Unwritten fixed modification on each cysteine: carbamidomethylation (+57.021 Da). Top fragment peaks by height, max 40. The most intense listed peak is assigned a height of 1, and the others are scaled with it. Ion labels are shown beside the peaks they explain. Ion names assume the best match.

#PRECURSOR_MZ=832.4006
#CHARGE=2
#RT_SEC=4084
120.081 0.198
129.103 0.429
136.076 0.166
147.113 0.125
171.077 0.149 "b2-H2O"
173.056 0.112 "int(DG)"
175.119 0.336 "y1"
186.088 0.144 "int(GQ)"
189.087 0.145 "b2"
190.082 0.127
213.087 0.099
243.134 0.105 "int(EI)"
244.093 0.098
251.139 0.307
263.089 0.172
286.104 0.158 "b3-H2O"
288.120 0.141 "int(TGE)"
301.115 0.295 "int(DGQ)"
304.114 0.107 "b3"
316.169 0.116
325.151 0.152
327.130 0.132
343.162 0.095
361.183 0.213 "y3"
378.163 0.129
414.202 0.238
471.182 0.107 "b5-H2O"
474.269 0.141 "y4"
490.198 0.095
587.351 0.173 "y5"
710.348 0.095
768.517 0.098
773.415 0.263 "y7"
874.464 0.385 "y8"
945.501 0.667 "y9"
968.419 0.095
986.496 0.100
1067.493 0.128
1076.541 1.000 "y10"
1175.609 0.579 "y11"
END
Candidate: STDGQVMATGEIIGER, probability 99%
Formula: C67H114N20O27S; Theoretical neutral mass: 1662.7883 Da; Cleavages seen: 11 of 15; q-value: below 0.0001; Observed mass: 1662.787 Da

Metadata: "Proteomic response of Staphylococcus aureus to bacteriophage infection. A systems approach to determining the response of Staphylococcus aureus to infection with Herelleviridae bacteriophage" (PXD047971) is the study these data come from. Organism of origin: Staphylococcus aureus. The study asks how a phage-resistant clinical Staphylococcus aureus strain of sequence type 239 responds to infection with a Herelleviridae phage. Exponential cultures were either infected with phage vB_SauM-515A1 at MOI 10 or left uninfected for 30 min, in three biological replicates, and analysed by proteomics alongside transcriptomics. Experimental condition: strain: SA191REV (sequence type 239); material: cells; medium: LB. Enzyme used for proteolysis: trypsin. Data acquired on Q Exactive HF.